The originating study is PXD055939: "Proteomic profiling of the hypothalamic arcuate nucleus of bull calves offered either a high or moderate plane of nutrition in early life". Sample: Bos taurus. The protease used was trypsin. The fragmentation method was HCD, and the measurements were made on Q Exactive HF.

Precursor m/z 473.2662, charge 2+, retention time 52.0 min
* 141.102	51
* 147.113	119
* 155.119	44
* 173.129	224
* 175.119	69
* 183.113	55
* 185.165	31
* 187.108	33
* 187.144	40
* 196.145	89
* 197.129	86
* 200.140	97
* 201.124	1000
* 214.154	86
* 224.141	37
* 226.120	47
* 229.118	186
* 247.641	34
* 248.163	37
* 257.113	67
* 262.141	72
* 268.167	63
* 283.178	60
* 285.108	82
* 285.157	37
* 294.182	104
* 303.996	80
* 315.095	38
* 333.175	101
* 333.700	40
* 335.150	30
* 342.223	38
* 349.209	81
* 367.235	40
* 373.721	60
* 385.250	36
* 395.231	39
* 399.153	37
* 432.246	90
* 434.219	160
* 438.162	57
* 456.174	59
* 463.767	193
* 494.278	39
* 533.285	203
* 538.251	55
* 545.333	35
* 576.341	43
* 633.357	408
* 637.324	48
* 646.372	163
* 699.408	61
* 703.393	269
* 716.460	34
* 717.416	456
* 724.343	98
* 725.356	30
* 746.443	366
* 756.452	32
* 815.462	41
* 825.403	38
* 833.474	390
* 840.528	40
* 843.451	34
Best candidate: DIATIVADK (0.99)
Elemental formula: C41H72N10O15 | Theoretical neutral mass: 944.5179 Da | Mass error: -0.0 ppm | Observed mass: 944.518 Da | Order taken from the database: D1-I2
Interpreted peaks:
* 141.102	51 [n/a]
* 147.113	119 [y1+]
* 155.119	44 [n/a]
* 173.129	224 [n/a]
* 175.119	69 [n/a]
* 183.113	55 [n/a]
* 185.165	31 [n/a]
* 187.108	33 [n/a]
* 187.144	40 [n/a]
* 196.145	89 [n/a]
* 197.129	86 [n/a]
* 200.140	97 [n/a]
* 201.124	1000 [a2+]
* 214.154	86 [n/a]
* 224.141	37 [n/a]
* 226.120	47 [n/a]
* 229.118	186 [b2+]
* 247.641	34 [n/a]
* 248.163	37 [n/a]
* 257.113	67 [n/a]
* 262.141	72 [y2+]
* 268.167	63 [n/a]
* 283.178	60 [n/a]
* 285.108	82 [n/a]
* 285.157	37 [n/a]
* 294.182	104 [n/a]
* 303.996	80 [n/a]
* 315.095	38 [n/a]
* 333.175	101 [y3+]
* 333.700	40 [n/a]
* 335.150	30 [n/a]
* 342.223	38 [n/a]
* 349.209	81 [n/a]
* 367.235	40 [n/a]
* 373.721	60 [n/a]
* 385.250	36 [n/a]
* 395.231	39 [n/a]
* 399.153	37 [n/a]
* 432.246	90 [y4+]
* 434.219	160 [n/a]
* 438.162	57 [n/a]
* 456.174	59 [n/a]
* 463.767	193 [n/a]
* 494.278	39 [n/a]
* 533.285	203 [n/a]
* 538.251	55 [n/a]
* 545.333	35 [y5+]
* 576.341	43 [n/a]
* 633.357	408 [n/a]
* 637.324	48 [n/a]
* 646.372	163 [y6+]
* 699.408	61 [y7-H2O+]
* 703.393	269 [n/a]
* 716.460	34 [n/a]
* 717.416	456 [y7+]
* 724.343	98 [n/a]
* 725.356	30 [n/a]
* 746.443	366 [n/a]
* 756.452	32 [n/a]
* 815.462	41 [n/a]
* 825.403	38 [n/a]
* 833.474	390 [n/a]
* 840.528	40 [n/a]
* 843.451	34 [n/a]